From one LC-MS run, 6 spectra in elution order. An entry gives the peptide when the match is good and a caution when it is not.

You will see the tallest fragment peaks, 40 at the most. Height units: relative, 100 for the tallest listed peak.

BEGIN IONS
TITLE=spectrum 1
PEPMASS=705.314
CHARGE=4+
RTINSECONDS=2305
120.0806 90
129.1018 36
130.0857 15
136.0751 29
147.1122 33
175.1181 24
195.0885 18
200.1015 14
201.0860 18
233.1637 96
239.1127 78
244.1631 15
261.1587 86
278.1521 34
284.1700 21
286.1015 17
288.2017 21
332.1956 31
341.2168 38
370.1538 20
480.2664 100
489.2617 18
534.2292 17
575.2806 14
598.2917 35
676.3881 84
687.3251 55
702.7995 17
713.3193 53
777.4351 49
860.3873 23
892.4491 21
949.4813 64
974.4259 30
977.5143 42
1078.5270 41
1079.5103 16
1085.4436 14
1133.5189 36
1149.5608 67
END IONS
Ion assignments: 147.1122 = y1+; 284.1700 = y2+; 598.2917 = y5+; 200.1015 = y5+++; 713.3193 = y6+; 860.3873 = y7+; 974.4259 = y8+; 239.1127 = b2+; 370.1538 = b3+; 702.7995 = b12++; 129.1018 = y1-H2O+; 130.0857 = y1-NH3+; 120.0806 = F immonium; 136.0751 = Y immonium
First choice: THMADENKNEYAAQLQNFN[Deamidated]GEQHK (90%)
PTMs: deamidation on N19
Explained intensity: 32%
Taxon: Mus musculus
Precursor neutral mass: 2817.227 Da
Order not shown by the fragments: T1-H2, A4-A12, A13-Q16, G20-Q22

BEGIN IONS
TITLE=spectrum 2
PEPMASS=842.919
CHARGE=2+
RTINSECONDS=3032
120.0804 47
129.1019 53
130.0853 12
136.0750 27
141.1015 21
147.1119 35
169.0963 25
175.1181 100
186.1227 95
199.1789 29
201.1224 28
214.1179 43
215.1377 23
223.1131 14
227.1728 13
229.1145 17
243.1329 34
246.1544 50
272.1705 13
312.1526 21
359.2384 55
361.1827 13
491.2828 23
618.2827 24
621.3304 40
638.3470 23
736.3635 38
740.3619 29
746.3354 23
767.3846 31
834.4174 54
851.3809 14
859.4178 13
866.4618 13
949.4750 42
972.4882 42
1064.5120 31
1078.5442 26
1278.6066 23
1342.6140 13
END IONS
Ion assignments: 175.1181 = y1+; 246.1544 = y2+; 359.2384 = y3+; 621.3304 = y5+; 736.3635 = y6+; 851.3809 = y7+; 949.4750 = b9+; 1064.5120 = b10+; 834.4174 = parent-NH3++; 120.0804 = F immonium
First choice: RGEAHLAVN[Deamidated]DFDLAR (40%)
Precursor neutral mass: 1683.823 Da

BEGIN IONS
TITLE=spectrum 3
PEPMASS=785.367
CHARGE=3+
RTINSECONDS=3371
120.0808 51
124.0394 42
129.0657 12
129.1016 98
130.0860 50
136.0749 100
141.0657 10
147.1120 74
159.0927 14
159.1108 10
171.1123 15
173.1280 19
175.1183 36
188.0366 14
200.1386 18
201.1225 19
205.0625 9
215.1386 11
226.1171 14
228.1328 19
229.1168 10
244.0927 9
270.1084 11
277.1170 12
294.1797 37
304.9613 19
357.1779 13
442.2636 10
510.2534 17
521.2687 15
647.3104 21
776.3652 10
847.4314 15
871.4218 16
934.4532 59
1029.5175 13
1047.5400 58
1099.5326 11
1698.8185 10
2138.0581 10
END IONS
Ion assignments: 147.1120 = y1+; 294.1797 = y2+; 510.2534 = y4+; 647.3104 = y5+; 847.4314 = y7+; 934.4532 = y8+; 1047.5400 = y9+; 205.0625 = b2+; 129.1016 = y1-H2O+; 130.0860 = y1-NH3+; 141.0657 = b2-CH4SO+; 270.1084 = b3-CH4SO+; 357.1779 = internal ENL; 120.0808 = F immonium
First choice: GM[Oxidation]ENLDKDNSSVLSSIHSEFK at M+1 (90%)
PTMs: oxidation on M2
Explained intensity: 52%
Taxon: Mus musculus
Precursor neutral mass: 2353.079 Da (M+1 peak)
Order not shown by the fragments: G1-M2, E3-V12, S15-I16, S18-E19

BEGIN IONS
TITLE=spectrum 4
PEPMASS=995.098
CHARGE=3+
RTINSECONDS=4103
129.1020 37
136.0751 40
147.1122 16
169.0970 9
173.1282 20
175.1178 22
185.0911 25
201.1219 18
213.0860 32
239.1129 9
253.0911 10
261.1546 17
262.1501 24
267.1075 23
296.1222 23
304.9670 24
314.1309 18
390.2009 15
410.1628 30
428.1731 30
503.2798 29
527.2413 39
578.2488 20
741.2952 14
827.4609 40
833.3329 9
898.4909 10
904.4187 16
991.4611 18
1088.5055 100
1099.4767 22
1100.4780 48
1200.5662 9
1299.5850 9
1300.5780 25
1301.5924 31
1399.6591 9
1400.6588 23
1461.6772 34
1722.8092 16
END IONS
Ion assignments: 175.1178 = y1+; 262.1501 = y2+; 904.4187 = y9+; 991.4611 = y10+; 1088.5055 = y11+; 136.0751 = Y immonium
First choice: GGAPAETTWPGEGAGGDGYYPSGGAWAEASR at M+1 (60%)
Precursor neutral mass: 2982.272 Da (M+1 peak)

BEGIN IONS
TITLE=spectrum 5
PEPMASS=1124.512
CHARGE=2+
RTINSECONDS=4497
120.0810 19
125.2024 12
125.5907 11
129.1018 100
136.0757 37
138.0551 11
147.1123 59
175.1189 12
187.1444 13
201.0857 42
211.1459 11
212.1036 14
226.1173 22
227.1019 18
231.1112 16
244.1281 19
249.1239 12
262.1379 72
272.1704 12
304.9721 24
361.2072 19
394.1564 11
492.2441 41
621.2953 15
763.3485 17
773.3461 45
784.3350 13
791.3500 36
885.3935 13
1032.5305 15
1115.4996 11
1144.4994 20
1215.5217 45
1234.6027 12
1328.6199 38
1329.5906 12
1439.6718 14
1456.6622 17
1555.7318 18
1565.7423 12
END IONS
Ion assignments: 147.1123 = y1+; 262.1379 = y2+; 361.2072 = y3+; 492.2441 = y4+; 621.2953 = y5+; 784.3350 = y6+; 885.3935 = y7+; 1144.4994 = y9+; 1215.5217 = y10+; 1328.6199 = y11+; 1456.6622 = y12+; 1555.7318 = y13+; 791.3500 = b7+; 129.1018 = y1-H2O+; 244.1281 = y2-H2O+; 1439.6718 = y12-NH3+; 773.3461 = b7-H2O+; 249.1239 = a2+; 1115.4996 = parent-NH3++; 394.1564 = internal TYE; 120.0810 = F immonium; 136.0757 = Y immonium
First choice: EFGDDKVQLAMQTYEMVDK at M+1 (99%)
PTMs: none
Explained intensity: 70%
Taxon: Mus musculus
Precursor neutral mass: 2247.009 Da (M+1 peak)
Order not shown by the fragments: E1-K6, M11-Q12

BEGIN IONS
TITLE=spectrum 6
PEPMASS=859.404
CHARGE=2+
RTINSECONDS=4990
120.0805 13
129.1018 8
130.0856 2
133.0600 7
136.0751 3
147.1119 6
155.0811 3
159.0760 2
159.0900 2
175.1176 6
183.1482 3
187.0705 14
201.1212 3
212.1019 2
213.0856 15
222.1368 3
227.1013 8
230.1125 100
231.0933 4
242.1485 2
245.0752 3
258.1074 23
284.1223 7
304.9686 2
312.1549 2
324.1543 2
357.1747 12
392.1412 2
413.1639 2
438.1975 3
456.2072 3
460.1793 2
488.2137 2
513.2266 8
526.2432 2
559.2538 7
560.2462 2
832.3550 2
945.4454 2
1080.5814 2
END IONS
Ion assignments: 133.0600 = y1+; 230.1125 = y2+; 456.2072 = y4+; 513.2266 = y5+; 187.0705 = b2+; 258.1074 = b3+; 357.1747 = b4+; 488.2137 = b5+; 559.2538 = b6+; 212.1019 = y2-H2O+; 213.0856 = y2-NH3+; 438.1975 = y4-H2O+; 832.3550 = b9-H2O+; 945.4454 = b10-H2O+; 159.0760 = a2+; 155.0811 = internal GP; 201.1212 = internal SI; 227.1013 = internal PE; 242.1485 = internal AAV; 284.1223 = internal EGP; 324.1543 = internal PEP; 413.1639 = internal EGPE; 120.0805 = F immonium
First choice: DAAVMAFGSILEGPEPN (99%)
PTMs: none
Explained intensity: 81%
Taxon: Mus musculus
Precursor neutral mass: 1716.793 Da
Order not shown by the fragments: D1-A2, F7-E12, P14-E15

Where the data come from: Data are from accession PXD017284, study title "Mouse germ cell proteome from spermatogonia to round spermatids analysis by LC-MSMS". Source species: Mus musculus. Sample details: material: male germ cells; fraction: fraction 1. Protein cleavage by trypsin. MS2 spectra: HCD, acquired on Q Exactive HF.